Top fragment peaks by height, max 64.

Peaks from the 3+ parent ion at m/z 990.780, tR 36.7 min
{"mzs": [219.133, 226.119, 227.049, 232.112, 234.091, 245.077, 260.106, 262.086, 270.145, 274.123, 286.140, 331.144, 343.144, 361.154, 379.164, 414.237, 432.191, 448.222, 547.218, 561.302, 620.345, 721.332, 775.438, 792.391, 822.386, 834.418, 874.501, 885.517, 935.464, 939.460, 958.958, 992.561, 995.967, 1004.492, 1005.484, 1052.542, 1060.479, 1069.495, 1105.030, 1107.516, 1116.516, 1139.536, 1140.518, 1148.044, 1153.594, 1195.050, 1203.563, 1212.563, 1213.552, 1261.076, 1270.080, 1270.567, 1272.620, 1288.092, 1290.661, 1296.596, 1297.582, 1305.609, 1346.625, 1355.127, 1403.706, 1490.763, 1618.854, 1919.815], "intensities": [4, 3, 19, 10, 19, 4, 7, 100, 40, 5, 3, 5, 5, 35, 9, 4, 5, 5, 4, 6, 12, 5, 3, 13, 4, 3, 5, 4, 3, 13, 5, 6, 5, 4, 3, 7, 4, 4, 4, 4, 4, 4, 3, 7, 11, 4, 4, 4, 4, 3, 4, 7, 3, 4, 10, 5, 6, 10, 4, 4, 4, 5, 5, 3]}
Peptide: TC[Carbamidomethyl]VADESAENC[Carbamidomethyl]DKSLHTLFGDKLC[Carbamidomethyl]TV
P(correct): 99%
Not ruled out: none
Chemical formula: C122H196N34O46S3 | Share of listed intensity explained: 69% | Protein's organism: Homo sapiens | Observed mass: 2969.318 Da | Residues the ladder does not order: T1-C2, S7-E9, N10-D12, S14-L15, G20-D21, K22-L23, T25-V26
Ions assigned: y2 = 219.133, internal C[Carbamidomethyl]V-CO = 232.112, a2 = 234.091, internal DE = 245.077, internal C[Carbamidomethyl]V = 260.106, b2 = 262.086, internal LC[Carbamidomethyl] = 274.123, internal VAD = 286.140, internal C[Carbamidomethyl]VA = 331.144, b3-H2O = 343.144, b3 = 361.154, y3 = 379.164, internal GDKL = 414.237, b4 = 432.191, internal FGDK = 448.222, b5 = 547.218, y5 = 620.345, y7 = 792.391, y8 = 939.460, y17-NH3^2 = 995.967, y17^2 = 1004.492, y9 = 1052.542, y18-NH3^2 = 1060.479, y20-NH3^2 = 1139.536, y20^2 = 1148.044, y10 = 1153.594, y21-H2O^2 = 1203.563, y21^2 = 1212.563, y22-H2O^2 = 1261.076, y22^2 = 1270.080, b23-NH3^2 = 1288.092, y11 = 1290.661, b23^2 = 1296.596, y23^2 = 1305.609, y24-NH3^2 = 1346.625, y24^2 = 1355.127, y13 = 1490.763, y14 = 1618.854

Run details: The specimen is from Homo sapiens. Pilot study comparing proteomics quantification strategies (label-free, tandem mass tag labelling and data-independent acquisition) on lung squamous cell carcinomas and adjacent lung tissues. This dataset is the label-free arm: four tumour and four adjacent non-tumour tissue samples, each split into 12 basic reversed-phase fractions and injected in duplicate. Sample details: material: lung tissue; clinical group: lung squamous cell carcinoma tumor; method: label-free LC-MS/MS, Q Exactive, basic reversed-phase fractionation; fraction: bRPLC fraction 07. Fragmentation = HCD.